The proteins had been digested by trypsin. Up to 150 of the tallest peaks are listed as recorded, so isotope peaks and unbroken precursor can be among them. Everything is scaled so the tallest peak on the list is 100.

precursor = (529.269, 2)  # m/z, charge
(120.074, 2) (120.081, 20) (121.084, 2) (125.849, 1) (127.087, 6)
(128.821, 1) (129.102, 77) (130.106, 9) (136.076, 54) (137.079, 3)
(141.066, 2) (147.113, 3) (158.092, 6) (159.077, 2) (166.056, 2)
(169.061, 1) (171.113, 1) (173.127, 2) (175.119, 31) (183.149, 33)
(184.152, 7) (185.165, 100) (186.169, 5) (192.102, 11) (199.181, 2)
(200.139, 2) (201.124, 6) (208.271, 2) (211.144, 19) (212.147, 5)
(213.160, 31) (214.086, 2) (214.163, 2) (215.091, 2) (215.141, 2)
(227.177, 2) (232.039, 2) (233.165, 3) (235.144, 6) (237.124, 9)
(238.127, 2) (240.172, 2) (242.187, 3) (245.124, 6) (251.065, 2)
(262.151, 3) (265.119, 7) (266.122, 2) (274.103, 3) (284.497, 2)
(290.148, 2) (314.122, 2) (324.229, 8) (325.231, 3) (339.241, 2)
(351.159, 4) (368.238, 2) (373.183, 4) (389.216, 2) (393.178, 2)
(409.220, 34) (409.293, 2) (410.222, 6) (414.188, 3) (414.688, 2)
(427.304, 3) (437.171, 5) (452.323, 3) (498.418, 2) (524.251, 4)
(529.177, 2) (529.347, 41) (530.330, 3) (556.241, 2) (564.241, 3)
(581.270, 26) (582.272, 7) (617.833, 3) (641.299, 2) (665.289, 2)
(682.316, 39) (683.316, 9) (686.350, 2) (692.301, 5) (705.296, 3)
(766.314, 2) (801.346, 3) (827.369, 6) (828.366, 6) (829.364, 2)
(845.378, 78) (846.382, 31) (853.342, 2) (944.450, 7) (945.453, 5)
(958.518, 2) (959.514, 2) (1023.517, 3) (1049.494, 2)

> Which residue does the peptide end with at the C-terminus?
R = arginine.

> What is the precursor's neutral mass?
The m/z less the proton mass (1.00728), all multiplied by 2, is 1056.523 Da.

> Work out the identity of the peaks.
y1 +R = 175.119, y2 +S = 262.151, y3 +F = 409.220, y4 +D = 524.251, y5 +G = 581.270, y6 +T = 682.316, y7 +Y = 845.378, y8 +V = 944.450, b2 +LV = 213.160, y1-NH3 = 158.092, y2-NH3 = 245.124, y5-NH3 = 564.241, y6-NH3 = 665.289, y7-H2O = 827.369, y7-H2O++ = 414.188, a2 = 185.165, int(TG-H2O) = 141.066, int(TG) = 159.077, int(YT-CO) = 237.124, int(YT) = 265.119, int(TGD) = 274.103, int(YTGD) = 437.171, immonium F = 120.081, immonium Y = 136.076, immonium F iso1 = 121.084, immonium Y iso1 = 137.079, a2 iso1 = 186.169, b2 iso1 = 214.163, int(YT-CO) iso1 = 238.127, int(YT) iso1 = 266.122, y3 iso1 = 410.222, y7-H2O++ iso1 = 414.688, y5 iso1 = 582.272, y6 iso1 = 683.316, y7-H2O iso1 = 828.366, y7-H2O iso2 = 829.364, y7 iso1 = 846.382, y8 iso1 = 945.453

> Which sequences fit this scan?
1) LVYTGDFSR | 99%

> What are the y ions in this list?
y1, y2, y3, y4, y5, y6, y7 and y8.